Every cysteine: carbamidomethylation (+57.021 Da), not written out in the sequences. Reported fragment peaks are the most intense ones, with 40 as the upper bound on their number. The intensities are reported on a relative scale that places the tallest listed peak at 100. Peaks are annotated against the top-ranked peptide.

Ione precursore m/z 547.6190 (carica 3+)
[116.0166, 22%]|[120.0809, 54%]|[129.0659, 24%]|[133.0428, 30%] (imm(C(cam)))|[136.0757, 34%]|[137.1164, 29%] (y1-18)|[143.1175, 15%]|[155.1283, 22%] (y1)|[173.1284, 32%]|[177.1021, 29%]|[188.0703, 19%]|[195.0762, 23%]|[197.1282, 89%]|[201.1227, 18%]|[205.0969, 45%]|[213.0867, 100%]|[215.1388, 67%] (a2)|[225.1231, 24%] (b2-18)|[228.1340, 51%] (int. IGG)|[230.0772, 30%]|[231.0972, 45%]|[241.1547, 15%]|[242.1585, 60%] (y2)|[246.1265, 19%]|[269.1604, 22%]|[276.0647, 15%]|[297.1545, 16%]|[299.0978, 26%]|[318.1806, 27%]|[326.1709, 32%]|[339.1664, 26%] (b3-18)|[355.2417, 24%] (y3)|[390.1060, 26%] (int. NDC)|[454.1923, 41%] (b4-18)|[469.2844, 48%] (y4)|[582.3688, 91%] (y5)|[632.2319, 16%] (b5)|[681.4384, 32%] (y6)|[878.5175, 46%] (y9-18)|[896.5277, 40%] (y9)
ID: EINDCIGGTVLNISK(+8.01) (prob. 0.99)
Elemental formula: C62[13C]6H117N17[15N]2O25S
Monoisotopic mass: 1639.8331 Da
Bonds covered: 8 of 14
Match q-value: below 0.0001
Observed mass: 1639.835 Da

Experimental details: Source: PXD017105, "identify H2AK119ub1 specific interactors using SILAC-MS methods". The sample was obtained from Homo sapiens. Experimental condition: strain: HEK293T; material: nuclear extract pull-down; extract: mononucleosome pull-down, in-gel digest; bait: H2AK119ub1 mononucleosome and unmodified H2A mononucleosome mixed. Enzymatic digestion was performed using trypsin. Instrument: Q Exactive, HCD.